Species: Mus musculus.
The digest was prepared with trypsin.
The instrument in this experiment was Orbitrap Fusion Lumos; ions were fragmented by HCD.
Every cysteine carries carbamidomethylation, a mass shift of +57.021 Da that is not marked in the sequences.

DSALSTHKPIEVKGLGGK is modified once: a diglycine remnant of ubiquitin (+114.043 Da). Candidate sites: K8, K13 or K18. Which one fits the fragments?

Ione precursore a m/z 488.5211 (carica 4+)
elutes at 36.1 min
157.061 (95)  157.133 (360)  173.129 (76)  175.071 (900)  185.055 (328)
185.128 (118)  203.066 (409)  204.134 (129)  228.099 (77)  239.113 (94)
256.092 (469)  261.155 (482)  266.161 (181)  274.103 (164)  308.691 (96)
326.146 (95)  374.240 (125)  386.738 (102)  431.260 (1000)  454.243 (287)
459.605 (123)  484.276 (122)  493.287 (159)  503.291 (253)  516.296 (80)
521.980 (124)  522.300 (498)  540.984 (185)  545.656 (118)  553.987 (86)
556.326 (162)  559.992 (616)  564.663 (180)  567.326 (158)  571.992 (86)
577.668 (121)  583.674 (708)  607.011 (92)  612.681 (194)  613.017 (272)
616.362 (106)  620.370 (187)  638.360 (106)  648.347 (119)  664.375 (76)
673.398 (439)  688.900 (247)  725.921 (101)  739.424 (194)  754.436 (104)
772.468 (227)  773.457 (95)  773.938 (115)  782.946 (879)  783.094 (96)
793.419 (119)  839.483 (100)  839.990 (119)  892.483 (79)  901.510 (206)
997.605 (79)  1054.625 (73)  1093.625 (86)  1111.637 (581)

K13 accounts for y6 at 673.398, y7 at 772.468 and y10 at 1111.637, which K8 cannot do. ion(s): y2 at 204.134, y4 at 374.240 and y5 at 431.260 | fits: K13 | does not fit: K18. The site turns out to be K13: DSALSTHKPIEVK(gg)GLGGK.

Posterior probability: 99%
Identified fragments: {"157.133": "AL-CO internal", "175.071": "a2", "185.055": "b2-H2O", "185.128": "AL internal", "203.066": "b2", "204.134": "y2", "239.113": "TH internal", "256.092": "b3-H2O", "261.155": "y3", "266.161": "HK internal", "274.103": "b3", "326.146": "STH internal", "374.240": "y4", "386.738": "y7²⁺", "431.260": "y5", "454.243": "STHK internal", "459.605": "y12³⁺", "493.287": "y13³⁺", "522.300": "y14³⁺", "556.326": "y10²⁺", "559.992": "y15³⁺", "583.674": "y16³⁺", "612.681": "y17³⁺", "613.017": "y17³⁺+i", "620.370": "y11²⁺", "673.398": "y6", "688.900": "y12²⁺", "739.424": "y13²⁺", "772.468": "y7", "773.938": "y14-H2O²⁺", "782.946": "y14²⁺", "839.483": "y15²⁺", "839.990": "y15²⁺+i", "901.510": "y8", "1093.625": "y10-H2O", "1111.637": "y10"}